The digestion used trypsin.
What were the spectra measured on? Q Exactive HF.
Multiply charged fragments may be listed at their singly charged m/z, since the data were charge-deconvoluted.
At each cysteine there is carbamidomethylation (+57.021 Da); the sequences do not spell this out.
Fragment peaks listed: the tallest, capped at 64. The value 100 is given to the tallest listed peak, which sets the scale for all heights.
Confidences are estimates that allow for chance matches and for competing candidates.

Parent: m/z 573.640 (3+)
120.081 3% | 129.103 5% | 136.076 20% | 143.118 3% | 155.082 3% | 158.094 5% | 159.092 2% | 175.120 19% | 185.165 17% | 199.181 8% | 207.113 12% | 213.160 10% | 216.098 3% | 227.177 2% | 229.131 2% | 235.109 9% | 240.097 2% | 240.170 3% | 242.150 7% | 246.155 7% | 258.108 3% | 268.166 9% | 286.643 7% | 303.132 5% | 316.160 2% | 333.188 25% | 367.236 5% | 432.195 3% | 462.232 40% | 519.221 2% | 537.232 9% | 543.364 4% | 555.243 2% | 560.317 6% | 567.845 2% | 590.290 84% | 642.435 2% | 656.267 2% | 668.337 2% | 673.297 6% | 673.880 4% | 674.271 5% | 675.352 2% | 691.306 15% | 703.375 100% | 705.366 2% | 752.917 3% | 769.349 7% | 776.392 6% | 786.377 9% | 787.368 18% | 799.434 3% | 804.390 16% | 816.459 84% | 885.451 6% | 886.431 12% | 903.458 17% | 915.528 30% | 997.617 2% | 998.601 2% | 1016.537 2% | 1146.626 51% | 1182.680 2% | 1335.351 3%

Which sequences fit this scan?
YATNSPGIVLLQESAR (high, 99%)

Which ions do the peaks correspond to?
136.076: Y immonium; 155.082: int. PG; 158.094: y1-17; 175.120: y1; 185.165: int. IV-28; 199.181: int. LL-28; 207.113: a2; 213.160: int. IV; 216.098: int. TN; 227.177: int. LL; 229.131: y2-17; 235.109: b2; 240.097: int. QE-18; 242.150: int. LQ; 246.155: y2; 258.108: int. QE; 268.166: int. PGI; 286.643: y5-18^2; 303.132: int. TNS; 316.160: y3-17; 333.188: y3; 367.236: int. PGIV; 462.232: y4; 519.221: b5-18; 537.232: b5; 590.290: y5; 673.297: b7-18; 691.306: b7; 703.375: y6; 776.392: a8; 786.377: b8-18; 787.368: b8-17; 799.434: y7-17; 804.390: b8; 816.459: y7; 885.451: b9-18; 886.431: b9-17; 903.458: b9; 915.528: y8; 1016.537: b10; 1182.680: y11

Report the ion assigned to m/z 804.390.
The peak at m/z 804.390 comes from b8, that is, the first 8 residues (YATNSPGI), charge 1+.

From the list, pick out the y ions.
y1, y2, y3, y4, y5, y6, y7, y8 and y11.

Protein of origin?
aspartyl aminopeptidase (BJF96_g8900, A0AA44WB38), residues 405 to 420 (shared; other genes: 1).